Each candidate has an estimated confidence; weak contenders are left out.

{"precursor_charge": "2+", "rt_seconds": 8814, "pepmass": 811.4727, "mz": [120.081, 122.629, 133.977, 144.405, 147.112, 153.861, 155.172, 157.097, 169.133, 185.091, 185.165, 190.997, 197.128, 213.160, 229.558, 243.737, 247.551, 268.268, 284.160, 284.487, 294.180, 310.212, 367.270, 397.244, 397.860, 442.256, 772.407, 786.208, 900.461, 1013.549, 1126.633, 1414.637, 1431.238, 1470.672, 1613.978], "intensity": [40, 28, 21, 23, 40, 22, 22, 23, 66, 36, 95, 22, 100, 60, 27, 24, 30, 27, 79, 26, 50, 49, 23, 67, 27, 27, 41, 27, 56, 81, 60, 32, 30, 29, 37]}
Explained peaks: 120.081 -> immonium F, 147.112 -> y(1), 157.097 -> int(SP-CO), 169.133 -> int(PV-CO), 185.091 -> int(SP), 185.165 -> a(2), 197.128 -> int(PV), 213.160 -> b(2), 284.160 -> int(VSP), 294.180 -> y(2), 310.212 -> int(PVI), 397.244 -> b(4), 772.407 -> y(6), 900.461 -> y(7), 1013.549 -> y(8), 1126.633 -> y(9)
Possible identities:
* LVSPVILQSMFIFK (almost certain)
Modifications: none | Precursor error: -0.3 ppm | Cleavages seen: 8 of 13 | Protein: Phytanoyl-CoA dioxygenase domain-containing protein 1 (PHYHD1, A0A671W6S3) | Location: 146-159 | Organism: Sparus aurata

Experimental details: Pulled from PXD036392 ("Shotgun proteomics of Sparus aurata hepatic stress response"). The sample analysed here came from Sparus aurata. Recorded for this sample: material: liver; trial: overcrowding; time: 54 days. Proteins were digested with trypsin. Run on Q Exactive.